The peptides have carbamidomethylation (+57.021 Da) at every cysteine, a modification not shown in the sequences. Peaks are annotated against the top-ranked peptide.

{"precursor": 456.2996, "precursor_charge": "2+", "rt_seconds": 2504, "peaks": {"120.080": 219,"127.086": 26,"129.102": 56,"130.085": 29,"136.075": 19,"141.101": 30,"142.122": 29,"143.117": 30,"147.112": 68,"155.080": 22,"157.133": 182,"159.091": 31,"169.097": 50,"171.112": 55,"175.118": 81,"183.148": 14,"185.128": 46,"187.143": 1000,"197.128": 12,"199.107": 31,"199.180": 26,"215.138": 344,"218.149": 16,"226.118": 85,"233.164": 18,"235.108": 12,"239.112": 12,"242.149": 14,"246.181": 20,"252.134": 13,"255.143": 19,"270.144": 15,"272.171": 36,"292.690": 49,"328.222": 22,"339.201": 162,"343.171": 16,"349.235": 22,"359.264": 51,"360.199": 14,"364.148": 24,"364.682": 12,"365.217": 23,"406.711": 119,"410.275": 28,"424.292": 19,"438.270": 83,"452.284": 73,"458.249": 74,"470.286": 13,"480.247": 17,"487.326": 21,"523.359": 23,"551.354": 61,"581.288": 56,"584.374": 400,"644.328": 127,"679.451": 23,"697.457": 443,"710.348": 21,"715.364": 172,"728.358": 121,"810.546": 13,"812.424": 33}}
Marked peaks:
187.14 a2
697.46 y6
584.37 y5
215.14 b2
339.20 internal LPQ
226.12 internal PQ
438.27 internal PQLV
452.28 internal ILPQ
147.11 y1
129.10 y1-H2O
359.26 y3
292.69 y5++
130.09 y1-NH3
328.22 b3
349.24 y6++
487.33 y4
246.18 y2
242.15 internal QL
810.55 y7
197.13 b2-H2O
Matches:
1. TILPQLVK - very high
Modified residues: none | Chemical formula: C43H78N10O11 | Calculated mass: 910.5852 Da | Precursor error: -0.6 ppm | Explained intensity: 59% | Protein match: Cullin-2 (cul-2, Q17390) | Residues: 173-180 | Order not shown by the fragments: none

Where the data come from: The sample material stems from Caenorhabditis elegans. The peptides result from digestion with trypsin. Mass spectrometer: Orbitrap Exploris 480. Fragmentation method: HCD.